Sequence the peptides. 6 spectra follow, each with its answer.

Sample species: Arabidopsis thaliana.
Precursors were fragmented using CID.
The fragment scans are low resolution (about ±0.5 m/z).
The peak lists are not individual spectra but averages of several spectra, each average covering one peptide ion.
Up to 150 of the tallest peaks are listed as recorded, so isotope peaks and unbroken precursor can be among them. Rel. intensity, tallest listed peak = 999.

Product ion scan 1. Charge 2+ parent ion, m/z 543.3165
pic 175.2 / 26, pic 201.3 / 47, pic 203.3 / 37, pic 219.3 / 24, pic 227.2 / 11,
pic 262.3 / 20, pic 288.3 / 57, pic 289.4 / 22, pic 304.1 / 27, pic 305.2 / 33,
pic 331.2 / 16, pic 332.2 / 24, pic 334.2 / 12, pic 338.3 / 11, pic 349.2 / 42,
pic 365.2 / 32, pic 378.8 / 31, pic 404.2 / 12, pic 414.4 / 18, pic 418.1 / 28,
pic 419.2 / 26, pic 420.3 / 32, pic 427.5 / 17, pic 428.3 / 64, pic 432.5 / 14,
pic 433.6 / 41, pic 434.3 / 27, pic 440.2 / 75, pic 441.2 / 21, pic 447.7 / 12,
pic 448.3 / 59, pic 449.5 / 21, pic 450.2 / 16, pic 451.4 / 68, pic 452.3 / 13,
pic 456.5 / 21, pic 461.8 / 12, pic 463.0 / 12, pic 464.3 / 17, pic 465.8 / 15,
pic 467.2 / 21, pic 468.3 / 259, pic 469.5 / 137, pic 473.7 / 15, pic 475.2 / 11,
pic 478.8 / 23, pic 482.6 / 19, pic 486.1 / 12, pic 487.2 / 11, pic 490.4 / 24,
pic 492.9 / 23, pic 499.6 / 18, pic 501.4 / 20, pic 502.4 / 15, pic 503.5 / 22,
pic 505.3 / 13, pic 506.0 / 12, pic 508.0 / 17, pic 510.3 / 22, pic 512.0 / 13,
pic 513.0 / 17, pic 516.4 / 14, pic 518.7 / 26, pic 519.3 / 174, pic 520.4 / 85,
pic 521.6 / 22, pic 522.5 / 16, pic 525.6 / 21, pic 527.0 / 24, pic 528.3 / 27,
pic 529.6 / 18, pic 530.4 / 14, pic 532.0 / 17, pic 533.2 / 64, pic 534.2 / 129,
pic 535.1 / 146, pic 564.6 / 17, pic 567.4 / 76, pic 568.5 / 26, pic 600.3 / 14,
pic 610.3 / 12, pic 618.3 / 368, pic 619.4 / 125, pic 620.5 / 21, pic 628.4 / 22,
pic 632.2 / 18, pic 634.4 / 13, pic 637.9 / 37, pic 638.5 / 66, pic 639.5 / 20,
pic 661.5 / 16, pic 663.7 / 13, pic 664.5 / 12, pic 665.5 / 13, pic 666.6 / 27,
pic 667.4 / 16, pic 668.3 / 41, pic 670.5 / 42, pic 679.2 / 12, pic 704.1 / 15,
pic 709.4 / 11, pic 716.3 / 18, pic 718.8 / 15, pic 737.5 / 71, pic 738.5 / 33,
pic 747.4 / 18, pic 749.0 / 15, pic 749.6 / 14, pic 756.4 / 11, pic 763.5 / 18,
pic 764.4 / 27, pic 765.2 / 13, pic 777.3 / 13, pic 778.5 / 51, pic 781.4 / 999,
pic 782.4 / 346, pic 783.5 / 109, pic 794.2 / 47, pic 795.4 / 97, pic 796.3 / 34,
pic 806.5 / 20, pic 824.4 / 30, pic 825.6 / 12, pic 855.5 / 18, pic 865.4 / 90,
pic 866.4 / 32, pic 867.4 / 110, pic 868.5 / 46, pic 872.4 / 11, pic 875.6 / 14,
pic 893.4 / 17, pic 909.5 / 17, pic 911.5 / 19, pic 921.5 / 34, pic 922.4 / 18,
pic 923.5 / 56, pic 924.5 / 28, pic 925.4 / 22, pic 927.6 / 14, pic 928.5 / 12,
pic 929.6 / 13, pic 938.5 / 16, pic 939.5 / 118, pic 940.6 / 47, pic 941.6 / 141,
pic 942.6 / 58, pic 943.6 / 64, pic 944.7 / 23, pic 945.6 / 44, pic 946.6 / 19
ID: [iTRAQ8plex]-YVAVSSR
Confidence: 0.99
Calculated monoisotopic mass: 1084.6184 Da | Share of listed intensity explained: 23% | Bonds covered: 6 of 6 | Protein's organism: Arabidopsis thaliana
Ion assignments: 618.3 (y6); 468.3 (b1); 519.3 (y5); 534.2 (precursor-H2O^2+); 619.4 (y6 isotope); 567.4 (b2); 737.5 (b4); 638.5 (b3); 448.3 (y4); 349.2 (y3); 738.5 (b4 isotope); 175.2 (y1); 568.5 (b2 isotope); 332.2 (y3-NH3); 449.5 (y4 isotope); 501.4 (y5-H2O); 262.3 (y2); 639.5 (b3 isotope)

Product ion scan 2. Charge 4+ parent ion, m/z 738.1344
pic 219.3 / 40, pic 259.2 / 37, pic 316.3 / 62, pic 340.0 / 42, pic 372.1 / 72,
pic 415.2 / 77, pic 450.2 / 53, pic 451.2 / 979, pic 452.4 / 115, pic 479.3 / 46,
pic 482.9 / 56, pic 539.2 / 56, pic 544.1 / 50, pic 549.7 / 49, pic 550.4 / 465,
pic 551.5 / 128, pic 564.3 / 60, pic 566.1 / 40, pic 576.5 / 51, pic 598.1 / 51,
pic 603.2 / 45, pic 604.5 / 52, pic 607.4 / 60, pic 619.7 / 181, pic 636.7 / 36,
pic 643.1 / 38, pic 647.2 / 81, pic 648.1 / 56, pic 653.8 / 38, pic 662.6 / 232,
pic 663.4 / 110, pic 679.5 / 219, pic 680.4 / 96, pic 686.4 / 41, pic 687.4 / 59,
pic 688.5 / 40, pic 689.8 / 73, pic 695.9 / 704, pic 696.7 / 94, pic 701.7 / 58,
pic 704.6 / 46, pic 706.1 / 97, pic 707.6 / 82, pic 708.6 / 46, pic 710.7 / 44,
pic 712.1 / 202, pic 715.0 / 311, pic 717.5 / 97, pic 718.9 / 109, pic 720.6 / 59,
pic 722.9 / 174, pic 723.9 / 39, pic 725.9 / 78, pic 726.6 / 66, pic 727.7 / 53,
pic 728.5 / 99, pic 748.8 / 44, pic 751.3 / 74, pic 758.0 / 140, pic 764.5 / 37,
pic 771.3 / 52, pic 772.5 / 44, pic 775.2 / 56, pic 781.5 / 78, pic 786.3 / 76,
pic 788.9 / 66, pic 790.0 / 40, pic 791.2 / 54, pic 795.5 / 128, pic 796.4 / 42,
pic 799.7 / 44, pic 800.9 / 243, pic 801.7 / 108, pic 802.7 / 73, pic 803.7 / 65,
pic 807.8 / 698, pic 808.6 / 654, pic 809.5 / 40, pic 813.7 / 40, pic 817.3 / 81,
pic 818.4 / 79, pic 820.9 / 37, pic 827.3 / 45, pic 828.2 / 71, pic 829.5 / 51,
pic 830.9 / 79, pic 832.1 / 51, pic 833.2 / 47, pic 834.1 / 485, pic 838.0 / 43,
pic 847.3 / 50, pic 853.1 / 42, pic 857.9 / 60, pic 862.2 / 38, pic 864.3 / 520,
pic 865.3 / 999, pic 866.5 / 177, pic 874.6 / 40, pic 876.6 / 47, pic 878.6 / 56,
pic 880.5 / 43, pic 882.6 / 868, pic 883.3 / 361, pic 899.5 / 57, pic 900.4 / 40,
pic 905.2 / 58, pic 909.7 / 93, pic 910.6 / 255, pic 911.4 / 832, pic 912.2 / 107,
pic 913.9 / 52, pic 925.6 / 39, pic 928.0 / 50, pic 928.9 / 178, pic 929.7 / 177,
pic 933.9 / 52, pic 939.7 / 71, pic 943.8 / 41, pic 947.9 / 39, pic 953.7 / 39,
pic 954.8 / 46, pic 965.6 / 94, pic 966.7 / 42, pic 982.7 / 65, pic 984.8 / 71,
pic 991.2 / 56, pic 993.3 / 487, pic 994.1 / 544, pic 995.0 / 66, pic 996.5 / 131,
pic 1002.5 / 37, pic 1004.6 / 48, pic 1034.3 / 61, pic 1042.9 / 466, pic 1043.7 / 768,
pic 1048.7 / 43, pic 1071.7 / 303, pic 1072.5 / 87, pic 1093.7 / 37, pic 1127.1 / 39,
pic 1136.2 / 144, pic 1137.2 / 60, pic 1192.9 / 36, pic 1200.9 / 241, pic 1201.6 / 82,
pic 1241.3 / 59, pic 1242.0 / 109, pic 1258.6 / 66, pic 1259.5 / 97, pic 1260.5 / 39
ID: [iTRAQ8plex]-EPM[Oxidation]VIGHEC[Carbamidomethyl]AGIIEEVGEEVK[iTRAQ8plex]
Confidence: 0.99
Calculated monoisotopic mass: 2948.5085 Da | Share of listed intensity explained: 27% | Bonds covered: 9 of 20 | Protein's organism: Arabidopsis thaliana
Ion assignments: 451.2 (y1); 807.8 (b12^2+); 808.6 (y4); 864.3 (b13^2+); 1042.9 (b16^2+); 550.4 (y2); 1071.7 (b17^2+); 1200.9 (b19^2+); 679.5 (y3); 928.9 (b14^2+); 722.9 (b10^2+); 1136.2 (b18^2+); 551.5 (y2 isotope); 452.4 (y1 isotope); 680.4 (y3 isotope); 809.5 (y4 isotope); 1093.7 (y7)

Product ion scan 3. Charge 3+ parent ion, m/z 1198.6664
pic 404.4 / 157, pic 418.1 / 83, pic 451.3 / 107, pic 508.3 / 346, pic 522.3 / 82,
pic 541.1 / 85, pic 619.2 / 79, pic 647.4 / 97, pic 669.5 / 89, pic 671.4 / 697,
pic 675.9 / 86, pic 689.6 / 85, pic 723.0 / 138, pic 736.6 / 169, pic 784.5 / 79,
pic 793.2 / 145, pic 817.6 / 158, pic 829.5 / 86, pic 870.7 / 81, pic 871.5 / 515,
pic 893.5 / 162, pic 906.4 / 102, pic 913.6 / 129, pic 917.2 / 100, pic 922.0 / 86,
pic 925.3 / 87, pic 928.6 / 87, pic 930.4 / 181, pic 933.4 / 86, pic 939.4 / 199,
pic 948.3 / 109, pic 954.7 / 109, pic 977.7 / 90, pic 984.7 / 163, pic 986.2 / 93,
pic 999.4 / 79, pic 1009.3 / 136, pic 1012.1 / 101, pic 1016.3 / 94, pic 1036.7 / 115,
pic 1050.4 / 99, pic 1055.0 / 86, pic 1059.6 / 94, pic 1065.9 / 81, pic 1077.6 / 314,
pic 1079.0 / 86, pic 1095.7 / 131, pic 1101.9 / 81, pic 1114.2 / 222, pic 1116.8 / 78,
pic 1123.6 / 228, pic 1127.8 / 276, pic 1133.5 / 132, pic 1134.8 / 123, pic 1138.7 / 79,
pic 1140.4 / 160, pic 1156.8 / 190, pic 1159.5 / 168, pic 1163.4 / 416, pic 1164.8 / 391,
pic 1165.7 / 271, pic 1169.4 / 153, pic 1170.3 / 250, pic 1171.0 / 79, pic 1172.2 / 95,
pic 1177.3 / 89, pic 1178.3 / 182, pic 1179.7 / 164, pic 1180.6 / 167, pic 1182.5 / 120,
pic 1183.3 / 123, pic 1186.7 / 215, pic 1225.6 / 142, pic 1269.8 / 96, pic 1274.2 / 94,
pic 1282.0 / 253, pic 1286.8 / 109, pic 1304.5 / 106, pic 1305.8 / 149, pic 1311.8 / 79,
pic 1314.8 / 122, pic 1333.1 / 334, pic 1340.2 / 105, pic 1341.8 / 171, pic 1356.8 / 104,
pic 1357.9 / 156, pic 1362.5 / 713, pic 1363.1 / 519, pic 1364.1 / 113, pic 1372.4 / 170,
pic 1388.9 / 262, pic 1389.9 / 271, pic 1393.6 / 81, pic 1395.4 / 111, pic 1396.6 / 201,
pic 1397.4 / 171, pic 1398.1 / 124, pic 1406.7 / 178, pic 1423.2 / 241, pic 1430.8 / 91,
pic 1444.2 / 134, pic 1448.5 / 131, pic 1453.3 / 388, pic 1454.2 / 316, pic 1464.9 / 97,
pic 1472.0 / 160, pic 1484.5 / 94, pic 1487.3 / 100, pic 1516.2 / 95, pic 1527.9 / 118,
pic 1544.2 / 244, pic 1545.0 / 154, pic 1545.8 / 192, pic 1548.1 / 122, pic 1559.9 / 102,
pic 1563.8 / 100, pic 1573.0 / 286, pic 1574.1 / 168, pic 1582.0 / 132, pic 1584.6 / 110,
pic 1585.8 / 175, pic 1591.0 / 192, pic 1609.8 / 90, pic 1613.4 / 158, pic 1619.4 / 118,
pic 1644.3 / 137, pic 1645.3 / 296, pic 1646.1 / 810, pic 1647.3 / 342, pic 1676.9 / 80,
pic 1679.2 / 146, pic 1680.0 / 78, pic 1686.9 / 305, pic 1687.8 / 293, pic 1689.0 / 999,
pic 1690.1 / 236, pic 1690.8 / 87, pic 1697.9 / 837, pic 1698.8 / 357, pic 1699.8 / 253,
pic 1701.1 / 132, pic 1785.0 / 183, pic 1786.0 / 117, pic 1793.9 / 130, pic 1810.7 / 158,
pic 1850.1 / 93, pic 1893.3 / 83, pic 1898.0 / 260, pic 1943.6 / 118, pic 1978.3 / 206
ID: [iTRAQ8plex]-VAGDGILM[Oxidation]SPPLIISPEEIDELISIYGK[iTRAQ8plex]
Confidence: 0.99
Calculated monoisotopic mass: 3592.9775 Da | Share of listed intensity explained: 24% | Bonds covered: 14 of 27 | Protein's organism: Arabidopsis thaliana
Ion assignments: 1697.9 (b14); 1362.5 (b23^2+); 671.4 (y3); 871.5 (y5); 1164.8 (b9); 1453.3 (b25-H2O^2+); 1698.8 (b14 isotope); 508.3 (y2); 1333.1 (y21^2+); 1077.6 (b8); 1165.7 (b9 isotope); 1785.0 (b15); 1341.8 (y9); 984.7 (y6); 404.4 (b1); 1305.8 (b22^2+); 1786.0 (b15 isotope); 451.3 (y1); 647.4 (b4); 784.5 (y4); 619.2 (a4)

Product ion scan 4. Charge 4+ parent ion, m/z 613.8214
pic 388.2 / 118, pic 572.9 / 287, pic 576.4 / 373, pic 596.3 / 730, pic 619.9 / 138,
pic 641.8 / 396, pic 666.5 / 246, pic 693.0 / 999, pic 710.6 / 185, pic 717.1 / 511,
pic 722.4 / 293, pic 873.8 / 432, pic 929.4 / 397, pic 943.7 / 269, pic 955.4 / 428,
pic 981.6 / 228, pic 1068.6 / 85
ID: [iTRAQ8plex]-DFSDGELK[iTRAQ8plex]DELFC[Carbamidomethyl]IR
Confidence: 0.90
Calculated monoisotopic mass: 2451.2565 Da | Share of listed intensity explained: 36% | Bonds covered: 4 of 14
Ion assignments: 693.0 (y8^2+); 955.4 (b6); 929.4 (b11^2+); 943.7 (y13^2+); 1068.6 (b7)

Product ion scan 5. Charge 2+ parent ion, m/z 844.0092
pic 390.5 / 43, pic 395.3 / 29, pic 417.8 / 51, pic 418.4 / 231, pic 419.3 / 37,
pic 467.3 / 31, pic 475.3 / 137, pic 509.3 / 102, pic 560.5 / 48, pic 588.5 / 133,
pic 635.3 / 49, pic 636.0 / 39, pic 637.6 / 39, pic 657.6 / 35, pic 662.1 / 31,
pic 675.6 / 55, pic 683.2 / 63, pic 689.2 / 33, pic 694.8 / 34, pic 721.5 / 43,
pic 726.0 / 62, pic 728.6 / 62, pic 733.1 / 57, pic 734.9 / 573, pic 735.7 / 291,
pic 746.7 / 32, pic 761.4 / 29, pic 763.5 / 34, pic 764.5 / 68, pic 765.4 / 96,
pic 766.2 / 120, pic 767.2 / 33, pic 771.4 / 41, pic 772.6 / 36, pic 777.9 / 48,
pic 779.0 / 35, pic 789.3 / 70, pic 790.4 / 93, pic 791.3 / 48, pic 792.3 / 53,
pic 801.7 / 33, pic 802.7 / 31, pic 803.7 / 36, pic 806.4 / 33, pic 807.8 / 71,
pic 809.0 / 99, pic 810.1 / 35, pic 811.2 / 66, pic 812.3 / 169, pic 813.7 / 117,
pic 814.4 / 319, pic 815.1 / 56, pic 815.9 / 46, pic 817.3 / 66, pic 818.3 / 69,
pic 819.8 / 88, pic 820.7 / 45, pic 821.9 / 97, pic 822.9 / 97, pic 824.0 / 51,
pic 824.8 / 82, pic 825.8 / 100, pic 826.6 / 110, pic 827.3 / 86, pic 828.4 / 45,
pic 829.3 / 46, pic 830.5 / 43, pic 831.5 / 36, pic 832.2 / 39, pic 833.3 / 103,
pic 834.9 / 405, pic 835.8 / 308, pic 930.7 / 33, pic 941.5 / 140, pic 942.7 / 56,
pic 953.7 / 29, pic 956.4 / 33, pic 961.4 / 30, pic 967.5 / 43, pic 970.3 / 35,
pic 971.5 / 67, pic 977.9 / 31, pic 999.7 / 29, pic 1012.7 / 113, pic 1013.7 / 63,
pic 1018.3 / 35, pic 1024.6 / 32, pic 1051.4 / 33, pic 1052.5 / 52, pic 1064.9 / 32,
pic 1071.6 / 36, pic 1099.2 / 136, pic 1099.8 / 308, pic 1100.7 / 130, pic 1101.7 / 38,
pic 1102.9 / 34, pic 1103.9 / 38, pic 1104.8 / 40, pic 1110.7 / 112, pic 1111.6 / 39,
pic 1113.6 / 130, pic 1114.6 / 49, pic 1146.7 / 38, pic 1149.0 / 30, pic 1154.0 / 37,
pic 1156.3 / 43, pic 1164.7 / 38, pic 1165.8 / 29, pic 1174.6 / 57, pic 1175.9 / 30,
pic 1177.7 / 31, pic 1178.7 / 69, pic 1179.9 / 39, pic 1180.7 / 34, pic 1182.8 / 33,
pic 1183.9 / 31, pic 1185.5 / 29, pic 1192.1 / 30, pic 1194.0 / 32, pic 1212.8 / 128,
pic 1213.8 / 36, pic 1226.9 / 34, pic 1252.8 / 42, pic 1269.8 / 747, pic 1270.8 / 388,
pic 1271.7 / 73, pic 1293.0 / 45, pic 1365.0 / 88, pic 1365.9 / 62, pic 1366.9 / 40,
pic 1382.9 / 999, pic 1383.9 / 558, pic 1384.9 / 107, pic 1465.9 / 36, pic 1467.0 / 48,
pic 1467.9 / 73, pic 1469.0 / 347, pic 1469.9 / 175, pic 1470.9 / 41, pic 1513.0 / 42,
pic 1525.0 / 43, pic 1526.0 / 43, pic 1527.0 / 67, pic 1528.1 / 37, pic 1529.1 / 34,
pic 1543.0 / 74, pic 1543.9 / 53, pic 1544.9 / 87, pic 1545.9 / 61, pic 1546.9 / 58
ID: [iTRAQ8plex]-LGLSAK[iTRAQ8plex]NYGR
Confidence: 0.99
Calculated monoisotopic mass: 1686.0038 Da | Share of listed intensity explained: 26% | Bonds covered: 8 of 9 | Protein's organism: Arabidopsis thaliana
Ion assignments: 1269.8 (y9); 834.9 (precursor-H2O^2+); 1270.8 (y9 isotope); 1099.8 (y7); 418.4 (b1); 941.5 (y5); 475.3 (b2); 588.5 (b3); 1100.7 (y7 isotope); 1212.8 (y8); 1012.7 (y6); 509.3 (y4); 1178.7 (b6); 1013.7 (y6 isotope); 728.6 (b5-H2O); 942.7 (y5 isotope); 560.5 (a3); 1513.0 (b9); 1179.9 (b6 isotope); 419.3 (b1 isotope); 1213.8 (y8 isotope); 395.3 (y3)

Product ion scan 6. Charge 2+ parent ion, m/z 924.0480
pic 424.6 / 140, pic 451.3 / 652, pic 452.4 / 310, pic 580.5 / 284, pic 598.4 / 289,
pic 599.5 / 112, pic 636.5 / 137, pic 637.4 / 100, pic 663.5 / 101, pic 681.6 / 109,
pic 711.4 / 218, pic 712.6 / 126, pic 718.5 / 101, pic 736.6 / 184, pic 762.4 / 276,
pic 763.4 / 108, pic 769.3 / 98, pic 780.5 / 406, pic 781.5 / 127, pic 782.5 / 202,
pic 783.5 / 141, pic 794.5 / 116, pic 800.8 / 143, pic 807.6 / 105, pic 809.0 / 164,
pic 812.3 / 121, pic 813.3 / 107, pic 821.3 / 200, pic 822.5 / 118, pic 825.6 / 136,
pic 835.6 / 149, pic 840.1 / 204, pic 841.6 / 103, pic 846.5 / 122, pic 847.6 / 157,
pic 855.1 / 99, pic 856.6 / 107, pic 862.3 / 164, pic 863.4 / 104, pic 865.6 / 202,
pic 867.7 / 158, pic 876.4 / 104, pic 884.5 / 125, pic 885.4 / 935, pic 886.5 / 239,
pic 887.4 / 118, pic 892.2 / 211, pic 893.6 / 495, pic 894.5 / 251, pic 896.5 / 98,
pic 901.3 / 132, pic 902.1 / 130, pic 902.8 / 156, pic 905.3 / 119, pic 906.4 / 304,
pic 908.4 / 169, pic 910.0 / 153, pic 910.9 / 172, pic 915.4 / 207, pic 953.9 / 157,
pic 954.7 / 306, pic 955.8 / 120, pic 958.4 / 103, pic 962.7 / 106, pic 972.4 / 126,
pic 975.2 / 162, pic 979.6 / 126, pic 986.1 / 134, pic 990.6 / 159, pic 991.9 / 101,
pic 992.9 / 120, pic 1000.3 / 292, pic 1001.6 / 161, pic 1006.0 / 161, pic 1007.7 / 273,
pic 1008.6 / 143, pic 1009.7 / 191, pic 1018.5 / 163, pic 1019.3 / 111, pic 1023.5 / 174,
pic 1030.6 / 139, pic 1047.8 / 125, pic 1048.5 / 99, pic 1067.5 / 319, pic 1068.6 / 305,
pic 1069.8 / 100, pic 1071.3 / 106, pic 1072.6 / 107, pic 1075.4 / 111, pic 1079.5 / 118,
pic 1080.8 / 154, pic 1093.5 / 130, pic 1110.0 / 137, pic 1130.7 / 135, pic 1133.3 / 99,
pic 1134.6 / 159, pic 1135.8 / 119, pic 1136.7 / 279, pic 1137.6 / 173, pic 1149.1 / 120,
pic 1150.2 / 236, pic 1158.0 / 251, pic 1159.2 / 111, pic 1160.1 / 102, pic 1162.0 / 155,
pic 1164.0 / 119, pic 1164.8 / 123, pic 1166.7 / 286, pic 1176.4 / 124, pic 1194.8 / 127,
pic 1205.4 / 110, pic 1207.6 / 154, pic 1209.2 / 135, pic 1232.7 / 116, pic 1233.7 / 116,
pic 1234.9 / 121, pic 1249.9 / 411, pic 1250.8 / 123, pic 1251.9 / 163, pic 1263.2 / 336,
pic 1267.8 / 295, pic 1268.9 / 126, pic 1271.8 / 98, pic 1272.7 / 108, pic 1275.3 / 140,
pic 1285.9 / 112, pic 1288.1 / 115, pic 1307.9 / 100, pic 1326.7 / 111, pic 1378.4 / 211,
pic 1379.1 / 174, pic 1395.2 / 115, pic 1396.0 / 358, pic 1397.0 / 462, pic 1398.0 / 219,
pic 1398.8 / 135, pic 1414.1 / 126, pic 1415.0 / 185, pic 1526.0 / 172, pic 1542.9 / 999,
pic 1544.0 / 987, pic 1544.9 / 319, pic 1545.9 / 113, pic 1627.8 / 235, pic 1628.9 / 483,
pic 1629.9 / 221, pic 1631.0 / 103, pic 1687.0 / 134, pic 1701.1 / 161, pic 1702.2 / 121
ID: [iTRAQ8plex]-FQTVLNELFK[iTRAQ8plex]
Confidence: 0.99
Calculated monoisotopic mass: 1846.0814 Da | Share of listed intensity explained: 26% | Bonds covered: 9 of 9 | Protein's organism: Arabidopsis thaliana
Ion assignments: 451.3 (y1); 893.6 (b5); 1397.0 (b9); 1249.9 (b8); 780.5 (b4); 1396.0 (y9); 1067.5 (y6); 954.7 (y5); 1267.8 (y8); 598.4 (y2); 1166.7 (y7); 580.5 (b2 or y2-H2O); 1136.7 (b7); 1007.7 (b6); 894.5 (b5 isotope); 1398.0 (b9 isotope); 711.4 (y3); 1137.6 (b7 isotope); 990.6 (b6-NH3); 1008.6 (b6 isotope); 781.5 (b4 isotope); 712.6 (y3 isotope); 1268.9 (y8 isotope); 1250.8 (b8 isotope); 955.8 (y5 isotope); 1232.7 (b8-NH3); 599.5 (y2 isotope); 681.6 (b3); 663.5 (b3-H2O)